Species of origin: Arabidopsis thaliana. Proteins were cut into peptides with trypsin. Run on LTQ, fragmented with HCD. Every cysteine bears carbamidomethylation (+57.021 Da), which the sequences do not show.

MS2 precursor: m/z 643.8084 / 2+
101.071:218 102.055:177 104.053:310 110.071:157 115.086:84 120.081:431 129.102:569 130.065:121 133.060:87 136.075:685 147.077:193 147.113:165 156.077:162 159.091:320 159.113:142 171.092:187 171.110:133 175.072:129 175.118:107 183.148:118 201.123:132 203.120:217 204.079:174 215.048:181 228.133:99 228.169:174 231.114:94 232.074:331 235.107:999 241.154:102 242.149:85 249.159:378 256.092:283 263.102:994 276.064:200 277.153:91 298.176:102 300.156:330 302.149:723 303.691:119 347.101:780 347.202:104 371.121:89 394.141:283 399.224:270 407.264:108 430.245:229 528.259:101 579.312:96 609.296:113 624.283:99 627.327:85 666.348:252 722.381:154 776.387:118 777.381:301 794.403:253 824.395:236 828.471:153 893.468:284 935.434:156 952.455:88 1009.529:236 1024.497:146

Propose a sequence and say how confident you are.
1. DFMVQSGDFLK | 99%

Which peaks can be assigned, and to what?
imm(Q) = 101.07; imm(M) = 104.05; imm(F) = 120.08; y1-H2O = 129.10; y1 = 147.11; a2 = 235.11; b2 = 263.10; b3 = 394.14; y3 = 407.26; y5 = 579.31; y6 = 666.35; y7-H2O = 776.39; y7-NH3 = 777.38; y7 = 794.40; y8 = 893.47
Likely co-fragmented peptide: YLSTVLFDATR/2 at m/z 643.35, with y1 = 175.12; b2 = 277.15; y3 = 347.20; y5 = 609.30; y6 = 722.38; y9 = 1009.53